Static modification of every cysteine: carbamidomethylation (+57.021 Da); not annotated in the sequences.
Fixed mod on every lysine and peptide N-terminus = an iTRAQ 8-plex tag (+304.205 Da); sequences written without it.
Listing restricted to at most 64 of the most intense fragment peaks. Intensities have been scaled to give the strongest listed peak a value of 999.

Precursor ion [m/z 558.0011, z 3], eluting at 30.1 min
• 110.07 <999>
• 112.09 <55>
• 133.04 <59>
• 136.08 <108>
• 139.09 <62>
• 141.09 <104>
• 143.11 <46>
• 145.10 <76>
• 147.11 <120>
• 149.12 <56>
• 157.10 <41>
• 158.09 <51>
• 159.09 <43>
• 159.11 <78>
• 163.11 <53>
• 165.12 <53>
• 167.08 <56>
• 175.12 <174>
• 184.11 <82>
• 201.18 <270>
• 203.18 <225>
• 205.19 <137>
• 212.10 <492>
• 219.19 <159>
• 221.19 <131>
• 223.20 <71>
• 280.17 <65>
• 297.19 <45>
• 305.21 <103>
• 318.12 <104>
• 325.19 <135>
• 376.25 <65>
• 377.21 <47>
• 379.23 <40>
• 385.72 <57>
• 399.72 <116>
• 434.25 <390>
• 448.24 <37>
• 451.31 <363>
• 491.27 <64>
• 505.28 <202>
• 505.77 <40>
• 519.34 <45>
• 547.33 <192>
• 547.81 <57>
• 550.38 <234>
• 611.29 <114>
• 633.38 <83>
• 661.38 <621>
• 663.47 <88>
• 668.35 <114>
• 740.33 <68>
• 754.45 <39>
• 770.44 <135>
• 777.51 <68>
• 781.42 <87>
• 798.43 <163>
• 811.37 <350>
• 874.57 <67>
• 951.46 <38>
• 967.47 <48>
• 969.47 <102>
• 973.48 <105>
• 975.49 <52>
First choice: ELNHPNIVK (confidence 0.99)
Formula: C61[13C]14H126N20[15N]2O20
Monoisotopic mass: 1670.9929 Da
Precursor error: -6.8 ppm
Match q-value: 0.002
From protein: Cyclin-dependent kinase 2 (CDK2, A0A452DTW9)
Location: 57-65
Residues the ladder does not order: none
Marked peaks:
  110.07 immonium H
  184.11 internal PN-CO
  212.10 internal PN
  305.21 whole tag
  325.19 internal PNI
  399.72 b4++
  434.25 b1
  451.31 y1
  519.34 a2
  547.33 b2
  550.38 y2
  633.38 a3
  661.38 b3
  663.47 y3
  770.44 a4
  777.51 y4
  798.43 b4
  874.57 y5

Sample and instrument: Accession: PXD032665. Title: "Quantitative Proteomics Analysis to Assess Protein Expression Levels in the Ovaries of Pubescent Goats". Sample species: Capra hircus. Sample conditions: strain: Anhui white goat; material: ovary; itraq mix: prepubertal and pubertal ovaries. The digest was prepared with trypsin. The instrument in this experiment was Q Exactive HF.